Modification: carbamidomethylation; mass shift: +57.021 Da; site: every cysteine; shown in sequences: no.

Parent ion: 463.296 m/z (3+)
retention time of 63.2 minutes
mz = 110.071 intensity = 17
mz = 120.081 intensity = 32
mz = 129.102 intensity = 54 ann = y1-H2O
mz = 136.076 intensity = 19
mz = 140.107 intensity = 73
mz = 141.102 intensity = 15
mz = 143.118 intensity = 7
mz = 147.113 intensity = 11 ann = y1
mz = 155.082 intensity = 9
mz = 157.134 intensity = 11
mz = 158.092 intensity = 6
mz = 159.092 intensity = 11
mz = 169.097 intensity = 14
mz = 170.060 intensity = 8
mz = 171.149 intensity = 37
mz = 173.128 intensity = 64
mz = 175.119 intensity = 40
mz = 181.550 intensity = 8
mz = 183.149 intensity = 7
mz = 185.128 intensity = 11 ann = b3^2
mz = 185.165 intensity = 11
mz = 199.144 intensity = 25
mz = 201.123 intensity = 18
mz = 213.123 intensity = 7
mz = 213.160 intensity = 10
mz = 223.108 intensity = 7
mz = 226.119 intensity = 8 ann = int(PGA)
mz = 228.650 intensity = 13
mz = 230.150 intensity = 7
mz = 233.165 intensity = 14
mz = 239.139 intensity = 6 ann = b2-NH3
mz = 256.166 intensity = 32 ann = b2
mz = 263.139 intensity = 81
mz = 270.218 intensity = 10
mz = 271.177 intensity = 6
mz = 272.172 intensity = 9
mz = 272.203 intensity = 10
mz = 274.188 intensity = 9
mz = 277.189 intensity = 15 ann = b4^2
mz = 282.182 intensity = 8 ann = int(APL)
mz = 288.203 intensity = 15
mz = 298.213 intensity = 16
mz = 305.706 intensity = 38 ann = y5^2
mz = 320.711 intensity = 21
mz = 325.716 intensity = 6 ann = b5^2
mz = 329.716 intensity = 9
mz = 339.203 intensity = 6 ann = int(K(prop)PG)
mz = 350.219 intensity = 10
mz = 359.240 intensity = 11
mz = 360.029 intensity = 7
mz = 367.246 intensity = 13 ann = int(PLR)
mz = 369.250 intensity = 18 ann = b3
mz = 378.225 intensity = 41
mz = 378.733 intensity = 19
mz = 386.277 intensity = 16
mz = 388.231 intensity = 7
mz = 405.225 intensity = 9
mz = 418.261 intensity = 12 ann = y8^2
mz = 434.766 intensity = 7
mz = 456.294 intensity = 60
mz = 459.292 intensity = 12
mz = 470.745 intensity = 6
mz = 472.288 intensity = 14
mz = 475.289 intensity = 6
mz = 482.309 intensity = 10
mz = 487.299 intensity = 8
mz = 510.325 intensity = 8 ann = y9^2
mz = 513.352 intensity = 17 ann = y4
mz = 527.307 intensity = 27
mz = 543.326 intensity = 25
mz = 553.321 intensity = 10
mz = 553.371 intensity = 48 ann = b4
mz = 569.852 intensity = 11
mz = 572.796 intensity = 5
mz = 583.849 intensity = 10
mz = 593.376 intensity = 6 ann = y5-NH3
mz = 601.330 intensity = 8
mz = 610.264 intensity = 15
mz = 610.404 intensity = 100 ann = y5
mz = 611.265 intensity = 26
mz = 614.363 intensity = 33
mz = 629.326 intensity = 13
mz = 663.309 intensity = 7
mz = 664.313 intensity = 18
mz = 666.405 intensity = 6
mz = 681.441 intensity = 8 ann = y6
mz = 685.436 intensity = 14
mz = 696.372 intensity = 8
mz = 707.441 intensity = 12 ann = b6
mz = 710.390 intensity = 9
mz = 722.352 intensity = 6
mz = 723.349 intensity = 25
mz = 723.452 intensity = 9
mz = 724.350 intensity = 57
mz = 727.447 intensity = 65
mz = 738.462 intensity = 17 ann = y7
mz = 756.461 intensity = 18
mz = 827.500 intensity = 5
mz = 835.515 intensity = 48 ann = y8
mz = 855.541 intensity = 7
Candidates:
1. AK(prop)LK(prop)PGAPLRPK	possible
Observed mass: 1386.866 Da

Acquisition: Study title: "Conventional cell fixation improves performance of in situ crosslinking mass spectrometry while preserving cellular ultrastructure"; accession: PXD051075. Organisms in this study: Escherichia coli and Homo sapiens. Experimental condition: strain: A549; material: cells; treatment: 4% formaldehyde fixation; dose: 1 mM labeling reagent; time: 30 min labeling; medium: Ham's F-12K with 10% FBS. The sample was digested using trypsin. Precursors were fragmented using HCD; instrument: Orbitrap Eclipse.